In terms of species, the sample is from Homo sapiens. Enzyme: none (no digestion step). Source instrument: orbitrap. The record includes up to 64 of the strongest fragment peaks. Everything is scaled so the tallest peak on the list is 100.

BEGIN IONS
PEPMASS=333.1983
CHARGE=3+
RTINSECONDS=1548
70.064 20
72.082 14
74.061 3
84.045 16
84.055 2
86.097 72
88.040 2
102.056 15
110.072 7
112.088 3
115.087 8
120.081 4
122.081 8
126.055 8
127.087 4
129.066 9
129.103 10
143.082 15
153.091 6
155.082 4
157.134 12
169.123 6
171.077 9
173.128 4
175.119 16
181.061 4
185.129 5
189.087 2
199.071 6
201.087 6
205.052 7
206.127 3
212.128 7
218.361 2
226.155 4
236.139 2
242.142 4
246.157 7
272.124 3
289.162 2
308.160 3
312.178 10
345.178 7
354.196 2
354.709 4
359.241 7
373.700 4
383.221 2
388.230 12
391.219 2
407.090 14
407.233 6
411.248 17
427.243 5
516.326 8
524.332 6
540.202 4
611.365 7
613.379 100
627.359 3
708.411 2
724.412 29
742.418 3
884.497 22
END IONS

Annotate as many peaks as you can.
175.119 y1 +R; 289.162 y2 +N; 388.230 y3 +V; 516.326 y4 +K; 613.379 y5 +P; 742.418 y6 +E; 407.233 y7++ +A; 884.497 y8 +A; 185.129 b2 +LA; 724.412 y6-H2O; 157.134 a2; 115.087 int(AA-CO); 143.082 int(AA); 201.087 int(AE); 226.155 int(PK); 272.124 int(AAE); 70.064 imm. P; 72.082 imm. V; 84.045 imm. E-H2O; 86.097 imm. L/I; 102.056 imm. E; 112.088 imm. R-NH3

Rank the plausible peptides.
LAAEPKVNR, secure

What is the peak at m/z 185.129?
The signal at m/z 185.129 is annotated b2: the first 2 residues (LA), charge 1+.

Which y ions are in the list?
y1, y2, y3, y4, y5, y6, y7 and y8.